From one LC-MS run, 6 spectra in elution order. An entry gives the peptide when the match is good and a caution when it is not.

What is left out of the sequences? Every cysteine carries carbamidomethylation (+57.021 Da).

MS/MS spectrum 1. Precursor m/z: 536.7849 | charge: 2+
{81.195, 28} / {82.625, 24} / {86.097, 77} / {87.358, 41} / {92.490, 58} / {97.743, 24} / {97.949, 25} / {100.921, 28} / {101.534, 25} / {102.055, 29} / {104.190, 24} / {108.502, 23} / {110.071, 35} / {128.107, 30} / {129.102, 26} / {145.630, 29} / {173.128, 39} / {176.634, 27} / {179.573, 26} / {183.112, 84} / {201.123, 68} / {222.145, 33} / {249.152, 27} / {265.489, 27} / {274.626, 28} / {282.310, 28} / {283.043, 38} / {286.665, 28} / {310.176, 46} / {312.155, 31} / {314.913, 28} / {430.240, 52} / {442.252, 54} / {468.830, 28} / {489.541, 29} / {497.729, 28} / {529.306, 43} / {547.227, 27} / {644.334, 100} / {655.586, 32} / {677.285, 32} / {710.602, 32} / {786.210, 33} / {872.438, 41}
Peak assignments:
430.240: y4
529.306: y5
644.334: y6
872.438: y8
201.123: b2
183.112: b2-H2O
312.155: b3-H2O
173.128: a2
102.055: imm. E
Possible peptides:
* VTEVDVSAPR - strong, 90%
Chemical formula: C45H77N13O17; Matched intensity: 30%; Backbone bonds with an ion: 4 of 9; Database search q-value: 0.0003; Source protein: Pdgfa associated protein 1a (pdap1a, A0A671ULR3); Species: Sparus aurata

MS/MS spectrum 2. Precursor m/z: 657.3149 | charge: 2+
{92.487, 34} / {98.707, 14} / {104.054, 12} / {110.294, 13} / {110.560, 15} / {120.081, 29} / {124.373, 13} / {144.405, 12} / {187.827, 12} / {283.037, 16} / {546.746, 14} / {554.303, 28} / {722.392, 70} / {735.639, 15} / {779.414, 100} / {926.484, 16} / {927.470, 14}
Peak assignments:
554.303: y6
722.392: y8
779.414: y9
926.484: y10
120.081: imm. F
Possible peptides:
* GEGGSFGPAGPAGPR - strong, 90%
Chemical formula: C56H84N18O19; Matched intensity: 57%; Backbone bonds with an ion: 4 of 14; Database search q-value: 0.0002; Source protein: Collagen, type I, alpha 2 (COL1A2, A0A671TPX8); Species: Sparus aurata

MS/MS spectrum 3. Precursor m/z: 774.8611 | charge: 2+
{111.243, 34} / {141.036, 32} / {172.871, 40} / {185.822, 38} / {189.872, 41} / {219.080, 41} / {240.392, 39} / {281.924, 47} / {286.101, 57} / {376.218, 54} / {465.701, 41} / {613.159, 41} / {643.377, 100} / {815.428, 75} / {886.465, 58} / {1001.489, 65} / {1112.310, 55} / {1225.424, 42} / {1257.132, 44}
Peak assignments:
376.218: y4
643.377: y7
815.428: y9
886.465: y10
1001.489: y11
219.080: b2
Possible peptides:
* MSESLDAGDPAVTGAK - strong, 90%
Chemical formula: C63H105N17O26S; Matched intensity: 42%; Backbone bonds with an ion: 6 of 15; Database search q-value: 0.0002; Source protein: Ras-related protein Rab-3 (RAB3A, A0A671V882); Species: Sparus aurata

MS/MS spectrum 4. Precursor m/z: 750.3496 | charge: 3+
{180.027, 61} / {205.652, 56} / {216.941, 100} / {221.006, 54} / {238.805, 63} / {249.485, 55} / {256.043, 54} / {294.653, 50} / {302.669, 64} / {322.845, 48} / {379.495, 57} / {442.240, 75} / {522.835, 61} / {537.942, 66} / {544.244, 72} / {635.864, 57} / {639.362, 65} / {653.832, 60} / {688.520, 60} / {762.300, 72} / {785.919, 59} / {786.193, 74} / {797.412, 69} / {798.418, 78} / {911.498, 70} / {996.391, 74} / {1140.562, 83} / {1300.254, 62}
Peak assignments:
762.300: y6
996.391: y8
797.412: b7
1140.562: b10
653.832: b12-H2O++
Possible peptides:
* SDREPLVIDDIAYDNENDR - weak, 60%
* other - weak, 40%

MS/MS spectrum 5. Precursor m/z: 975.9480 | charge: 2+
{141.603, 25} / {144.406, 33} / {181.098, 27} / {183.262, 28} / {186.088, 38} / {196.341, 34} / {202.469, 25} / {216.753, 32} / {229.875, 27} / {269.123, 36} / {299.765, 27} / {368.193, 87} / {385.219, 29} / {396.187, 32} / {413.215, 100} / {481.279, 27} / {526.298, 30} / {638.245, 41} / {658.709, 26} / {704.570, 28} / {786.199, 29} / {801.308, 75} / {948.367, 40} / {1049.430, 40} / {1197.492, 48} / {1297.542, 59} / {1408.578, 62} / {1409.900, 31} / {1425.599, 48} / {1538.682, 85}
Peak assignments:
638.245: y5
801.308: y6
1049.430: y8
1297.542: y10
1425.599: y11
1538.682: y12
413.215: b5
526.298: b6
1408.578: y11-NH3
396.187: b5-NH3
385.219: a5
186.088: internal AN
Possible peptides:
* AGANVIQTFTFYCSEDK - strong, 90%
Chemical formula: C86H127N21O29S; Matched intensity: 51%; Backbone bonds with an ion: 6 of 16; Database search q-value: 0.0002

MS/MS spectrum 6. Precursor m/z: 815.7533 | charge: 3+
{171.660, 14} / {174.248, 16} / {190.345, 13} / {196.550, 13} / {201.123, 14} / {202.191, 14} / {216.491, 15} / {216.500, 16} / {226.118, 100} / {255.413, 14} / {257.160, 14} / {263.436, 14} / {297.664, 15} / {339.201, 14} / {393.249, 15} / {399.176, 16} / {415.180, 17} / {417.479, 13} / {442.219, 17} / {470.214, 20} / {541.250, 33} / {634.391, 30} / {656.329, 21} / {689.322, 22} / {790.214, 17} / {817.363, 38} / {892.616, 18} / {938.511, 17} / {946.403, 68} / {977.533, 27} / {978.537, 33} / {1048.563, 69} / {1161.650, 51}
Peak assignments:
393.249: y3
634.391: y5
977.533: y8
1048.563: y9
1161.650: y10
399.176: b4
470.214: b5
541.250: b6
817.363: b8
946.403: b9
442.219: a5
226.118: internal PQ
339.201: internal PQL
415.180: internal LADD
Possible peptides:
* GGHFAAFEEPQLLADDIIQFVK - strong, 90%
Chemical formula: C114H169N27O33; Matched intensity: 62%; Backbone bonds with an ion: 10 of 21; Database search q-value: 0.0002; Source protein: Epoxide hydrolase 1 (LOC115596303, A0A671YVR0); Species: Sparus aurata

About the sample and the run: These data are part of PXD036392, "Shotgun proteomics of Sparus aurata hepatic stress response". The analysed material came from Sparus aurata. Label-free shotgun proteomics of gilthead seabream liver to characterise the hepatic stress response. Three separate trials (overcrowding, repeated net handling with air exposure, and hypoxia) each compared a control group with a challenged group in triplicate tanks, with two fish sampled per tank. Liver proteins extracted in urea/thiourea/CHAPS, cleaned up, SP3 digestion with Trypsin/LysC; 500 ng peptides on nanoLC (50 cm C18 EASY-Spray) coupled to Q Exactive, positive-mode DDA top-10 HCD, label-free. The peptides come from proteins digested with trypsin. What were the spectra measured on? Q Exactive.